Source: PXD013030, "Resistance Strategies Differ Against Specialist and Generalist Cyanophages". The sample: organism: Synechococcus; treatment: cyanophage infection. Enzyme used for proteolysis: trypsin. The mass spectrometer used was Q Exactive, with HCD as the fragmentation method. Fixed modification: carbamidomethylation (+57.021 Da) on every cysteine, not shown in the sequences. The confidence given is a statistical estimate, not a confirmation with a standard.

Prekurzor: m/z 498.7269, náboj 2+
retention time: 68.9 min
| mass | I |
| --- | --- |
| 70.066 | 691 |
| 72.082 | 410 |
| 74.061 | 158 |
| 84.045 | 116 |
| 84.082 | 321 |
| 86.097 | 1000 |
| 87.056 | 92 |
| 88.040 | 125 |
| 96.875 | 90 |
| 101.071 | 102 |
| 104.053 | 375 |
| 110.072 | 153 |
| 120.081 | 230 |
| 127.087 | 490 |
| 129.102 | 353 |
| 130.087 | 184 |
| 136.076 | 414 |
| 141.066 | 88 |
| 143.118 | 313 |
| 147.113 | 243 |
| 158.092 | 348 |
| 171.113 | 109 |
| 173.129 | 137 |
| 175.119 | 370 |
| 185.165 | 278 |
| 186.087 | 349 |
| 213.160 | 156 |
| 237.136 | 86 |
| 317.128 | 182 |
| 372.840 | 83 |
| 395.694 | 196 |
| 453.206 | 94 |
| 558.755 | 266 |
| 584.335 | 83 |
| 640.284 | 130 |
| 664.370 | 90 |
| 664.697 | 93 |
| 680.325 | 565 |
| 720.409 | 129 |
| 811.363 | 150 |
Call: NAMPSYEGK, 0.90
Molecular formula: C42H65N11O15S
Precursor mass error: +1.0 ppm
Matched intensity: 45%
Order taken from the database: N1-A2, P4-G8
Marked peaks:
70.066  imm. P
84.045  imm. E-H2O
84.082  imm. K-NH3
87.056  a1
104.053  imm. M
129.102  y1-H2O
130.087  y1-NH3
136.076  imm. Y
147.113  y1
158.092  a2
186.087  b2
317.128  b3
680.325  y6
811.363  y7